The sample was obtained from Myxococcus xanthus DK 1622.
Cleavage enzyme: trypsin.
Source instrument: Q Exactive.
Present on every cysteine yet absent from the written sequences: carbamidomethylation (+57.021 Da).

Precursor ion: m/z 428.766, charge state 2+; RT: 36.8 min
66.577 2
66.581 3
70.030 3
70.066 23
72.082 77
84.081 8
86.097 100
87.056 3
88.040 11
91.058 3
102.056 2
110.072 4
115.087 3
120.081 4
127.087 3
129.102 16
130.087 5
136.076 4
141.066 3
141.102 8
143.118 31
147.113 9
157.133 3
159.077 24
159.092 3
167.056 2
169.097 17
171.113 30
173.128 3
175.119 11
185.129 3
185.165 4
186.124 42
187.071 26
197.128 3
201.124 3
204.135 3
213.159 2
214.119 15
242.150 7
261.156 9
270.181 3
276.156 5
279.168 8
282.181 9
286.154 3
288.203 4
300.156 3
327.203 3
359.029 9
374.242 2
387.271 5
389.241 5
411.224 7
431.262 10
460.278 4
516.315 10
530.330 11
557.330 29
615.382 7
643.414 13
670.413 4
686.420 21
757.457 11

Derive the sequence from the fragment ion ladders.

A neutral mass of 855.517 Da follows from the precursor at m/z 428.766 with charge 2+.

The y series goes from the C-terminus, and its starting value is water plus a proton (19.018):
y1 175.119: +156.101 = R
y2 288.203: +113.084 = L/I
y3 387.271: +99.068 = V
y4 516.315: +129.044 = E
y5 615.382: +99.067 = V
y6 686.420: +71.038 = A
y7 757.457: +71.037 = A
Spacing between the final y ion and MH+: 99.07 = V

b ladder (N-terminus first), start = proton (1.007):
b2 171.113: +170.106 = a mass that would fit A + V, or G + L/I
b3 242.150: +71.037 = A

The match is the peptide VAAVEVLR. Its calculated mass is 855.518 Da. Note that the steps do not separate L from I.

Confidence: firm, 98%
Assignments:
175.119  y1
288.203  y2
387.271  y3
516.315  y4
615.382  y5
686.420  y6
757.457  y7
171.113  b2
242.150  b3
143.118  a2
185.165  int. VL-28
213.159  int. VL
72.082  Imm-V
86.097  Imm-L/I
102.056  Imm-E
Looks chimeric with: DALPALEK (2+), giving y1 147.113, b2 187.071, y2 276.156, b3 300.156, y3 389.241, y4 460.278, y5 557.330, y6 670.413